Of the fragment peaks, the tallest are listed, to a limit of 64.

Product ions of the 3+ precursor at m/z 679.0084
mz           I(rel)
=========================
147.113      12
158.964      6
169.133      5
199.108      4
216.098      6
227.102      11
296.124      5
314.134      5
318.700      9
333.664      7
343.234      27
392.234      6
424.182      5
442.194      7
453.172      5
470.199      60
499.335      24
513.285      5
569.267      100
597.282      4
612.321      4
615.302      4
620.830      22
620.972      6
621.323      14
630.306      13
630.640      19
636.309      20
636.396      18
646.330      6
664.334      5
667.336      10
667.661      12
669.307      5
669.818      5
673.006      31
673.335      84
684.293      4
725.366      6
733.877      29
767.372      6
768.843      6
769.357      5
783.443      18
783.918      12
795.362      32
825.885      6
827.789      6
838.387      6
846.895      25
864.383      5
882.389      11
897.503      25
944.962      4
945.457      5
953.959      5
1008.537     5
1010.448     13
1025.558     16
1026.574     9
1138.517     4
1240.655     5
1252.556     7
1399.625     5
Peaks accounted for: 147.113 is y1, 199.108 is int PE-CO, 216.098 is int SQ, 227.102 is int PE, 296.124 is int PES-H2O, 314.134 is int PES, 318.700 is y5^2+, 333.664 is b6^2+, 343.234 is y3, 392.234 is y6^2+, 442.194 is int PESQ, 453.172 is b4-NH3, 470.199 is b4, 499.335 is y4, 513.285 is y8^2+, 569.267 is b5, 612.321 is y10-NH3^2+, 620.830 is y10^2+, 636.396 is y5, 673.006 is precursor-H2O^3+, 673.335 is precursor-NH3^3+, 684.293 is int PESQQN, 725.366 is y12-NH3^2+, 733.877 is y12^2+, 767.372 is a7, 768.843 is b13^2+, 795.362 is b7, 838.387 is b14-NH3^2+, 846.895 is b14^2+, 864.383 is b8-H2O, 882.389 is b8, 897.503 is y7, 944.962 is b16^2+, 945.457 is b16^2+ 13C, 1008.537 is y8-NH3, 1010.448 is b9, 1025.558 is y8, 1138.517 is b10, 1240.655 is y10, 1252.556 is b11, 1399.625 is b12
Hits: {"RN[Ammonia-loss]TDVPESQQNFHRPVK": "favoured, 70%", "another sequence or form": "outside chance, 30%"}

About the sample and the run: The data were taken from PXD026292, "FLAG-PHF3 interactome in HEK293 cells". The sample under study is from Homo sapiens. Protease for the digest: trypsin. Mass spectrometer: Q Exactive. Fragmentation method: HCD.